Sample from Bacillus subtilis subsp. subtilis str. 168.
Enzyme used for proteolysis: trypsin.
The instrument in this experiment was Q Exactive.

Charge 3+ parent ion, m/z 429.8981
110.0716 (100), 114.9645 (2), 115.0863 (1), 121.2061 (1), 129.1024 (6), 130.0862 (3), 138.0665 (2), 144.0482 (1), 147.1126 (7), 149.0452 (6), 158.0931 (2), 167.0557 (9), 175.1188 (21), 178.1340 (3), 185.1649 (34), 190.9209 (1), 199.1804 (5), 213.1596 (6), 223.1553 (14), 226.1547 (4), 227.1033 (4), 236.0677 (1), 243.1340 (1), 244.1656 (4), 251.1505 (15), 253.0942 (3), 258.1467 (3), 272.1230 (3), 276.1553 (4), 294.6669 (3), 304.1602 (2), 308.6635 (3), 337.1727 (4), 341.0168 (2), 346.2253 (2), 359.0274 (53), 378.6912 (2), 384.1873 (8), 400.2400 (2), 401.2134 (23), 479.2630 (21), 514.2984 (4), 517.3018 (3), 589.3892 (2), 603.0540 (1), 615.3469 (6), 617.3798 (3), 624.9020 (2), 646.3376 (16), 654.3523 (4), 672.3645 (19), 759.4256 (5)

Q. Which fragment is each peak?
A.
y1 +R 175.1188
y2 +E 304.1602
y3 +P 401.2134
y4 +L 514.2984
y5 +T 615.3469
y6 +G 672.3645
b2 +HL 251.1505
b4 +ID 479.2630
b5^2 +H 308.6635
b6^2 +G 337.1727
y1-NH3 158.0931
y3-NH3 384.1873
y6-H2O 654.3523
b3-H2O 346.2253
b7-H2O^2 378.6912
a2 223.1553
int PE 227.1033
int DH 253.0942
imm H 110.0716

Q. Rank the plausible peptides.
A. HLIDHGTLPER
Estimated probability: 99%
Runners-up: none in contention